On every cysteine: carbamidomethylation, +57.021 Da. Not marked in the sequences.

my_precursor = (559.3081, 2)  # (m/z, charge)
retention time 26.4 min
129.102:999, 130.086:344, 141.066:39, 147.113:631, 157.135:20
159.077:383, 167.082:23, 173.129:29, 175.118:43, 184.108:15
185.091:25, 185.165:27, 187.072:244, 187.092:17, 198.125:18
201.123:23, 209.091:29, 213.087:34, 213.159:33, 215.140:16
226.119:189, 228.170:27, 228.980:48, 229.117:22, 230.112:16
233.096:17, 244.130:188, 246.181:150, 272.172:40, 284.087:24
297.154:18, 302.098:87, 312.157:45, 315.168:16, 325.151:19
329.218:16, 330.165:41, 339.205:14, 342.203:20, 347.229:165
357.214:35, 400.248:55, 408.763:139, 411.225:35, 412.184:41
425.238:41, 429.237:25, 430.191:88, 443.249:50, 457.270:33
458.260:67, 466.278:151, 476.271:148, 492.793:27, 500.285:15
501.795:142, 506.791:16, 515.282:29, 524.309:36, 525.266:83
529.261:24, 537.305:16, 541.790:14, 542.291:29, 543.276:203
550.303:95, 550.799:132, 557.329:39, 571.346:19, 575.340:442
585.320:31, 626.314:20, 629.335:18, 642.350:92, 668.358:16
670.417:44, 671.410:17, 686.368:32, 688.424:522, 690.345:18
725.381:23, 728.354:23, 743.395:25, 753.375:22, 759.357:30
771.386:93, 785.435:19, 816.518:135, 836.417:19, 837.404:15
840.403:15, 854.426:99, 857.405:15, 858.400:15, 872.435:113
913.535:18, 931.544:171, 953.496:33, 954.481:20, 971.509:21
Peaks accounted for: 129.102 -> y1-H2O, 130.086 -> y1-NH3, 147.113 -> y1, 159.077 -> a2, 173.129 -> internal-TV-CO, 185.165 -> internal-IV-CO, 187.072 -> b2, 201.123 -> internal-TV, 213.159 -> internal-IV, 228.170 -> y2-H2O, 229.117 -> internal-VE, 244.130 -> internal-DK, 246.181 -> y2, 284.087 -> b3-H2O, 302.098 -> b3, 312.157 -> internal-VET-H2O, 315.168 -> internal-ADK, 329.218 -> y3-H2O, 330.165 -> internal-VET, 342.203 -> internal-IVE, 347.229 -> y3, 357.214 -> internal-DKI, 400.248 -> y7-NH3^2, 408.763 -> y7^2, 412.184 -> b4-H2O, 429.237 -> internal-VETV, 430.191 -> b4, 443.249 -> internal-IVET, 457.270 -> y8-H2O^2, 458.260 -> y4-H2O, 466.278 -> y8^2, 476.271 -> y4, 492.793 -> y9-H2O^2, 501.795 -> y9^2, 515.282 -> a5, 525.266 -> b5-H2O, 543.276 -> b5, 550.303 -> precursor-H2O^2, 550.799 -> precursor-NH3^2, 557.329 -> y5-H2O, 575.340 -> y5, 642.350 -> b6, 670.417 -> y6-H2O, 688.424 -> y6, 743.395 -> a7, 753.375 -> b7-H2O, 771.386 -> b7, 816.518 -> y7, 854.426 -> b8-H2O, 872.435 -> b8, 913.535 -> y8-H2O, 931.544 -> y8, 953.496 -> b9-H2O, 954.481 -> b9-NH3, 971.509 -> b9
Peptide call: DADKIVETVK
Confidence: confident
PTMs: none | Molecular formula: C48H84N12O18 | Order not fixed by the main ion series: none

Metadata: Protein cleavage by trypsin. Acquisition: HCD on Orbitrap Exploris 480.